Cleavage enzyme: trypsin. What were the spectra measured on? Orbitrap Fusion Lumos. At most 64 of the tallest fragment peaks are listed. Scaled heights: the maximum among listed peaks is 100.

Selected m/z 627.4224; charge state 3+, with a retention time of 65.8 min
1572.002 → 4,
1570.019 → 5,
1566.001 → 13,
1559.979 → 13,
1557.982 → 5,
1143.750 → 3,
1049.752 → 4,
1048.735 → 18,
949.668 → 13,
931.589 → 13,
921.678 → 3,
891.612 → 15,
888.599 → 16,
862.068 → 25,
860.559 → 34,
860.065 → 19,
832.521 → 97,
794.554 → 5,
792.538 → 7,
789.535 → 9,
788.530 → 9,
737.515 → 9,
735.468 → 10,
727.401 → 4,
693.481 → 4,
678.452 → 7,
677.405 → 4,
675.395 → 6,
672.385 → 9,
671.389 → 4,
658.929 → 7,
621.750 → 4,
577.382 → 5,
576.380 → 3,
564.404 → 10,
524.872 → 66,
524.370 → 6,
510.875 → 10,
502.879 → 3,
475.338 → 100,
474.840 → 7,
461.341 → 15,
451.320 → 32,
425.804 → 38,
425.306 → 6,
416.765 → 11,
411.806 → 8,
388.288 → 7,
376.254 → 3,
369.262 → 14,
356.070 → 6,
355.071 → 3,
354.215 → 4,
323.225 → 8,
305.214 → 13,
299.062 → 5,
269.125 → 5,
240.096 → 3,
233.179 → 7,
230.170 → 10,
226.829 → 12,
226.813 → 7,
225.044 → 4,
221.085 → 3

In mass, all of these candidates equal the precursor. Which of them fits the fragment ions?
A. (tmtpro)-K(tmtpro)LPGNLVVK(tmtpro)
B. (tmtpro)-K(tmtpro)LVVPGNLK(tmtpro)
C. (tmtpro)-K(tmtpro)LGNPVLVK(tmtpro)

The answer is B. b and y ions matched to peaks: 5 for A, 16 for B and 5 for C.

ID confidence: very strong
Ion assignments:
  451.320 y1
  564.404 y2
  678.452 y3
  735.468 y4
  832.521 y5
  416.765 y5(2+)
  931.589 y6
  1143.750 y8
  737.515 b1
  369.262 b1(2+)
  425.804 b2(2+)
  949.668 b3
  475.338 b3(2+)
  1048.735 b4
  524.872 b4(2+)
  658.929 b7(2+)
  921.678 a3
  621.750 precursor-17(3+)
  269.125 int. PGN
  305.214 cleaved tag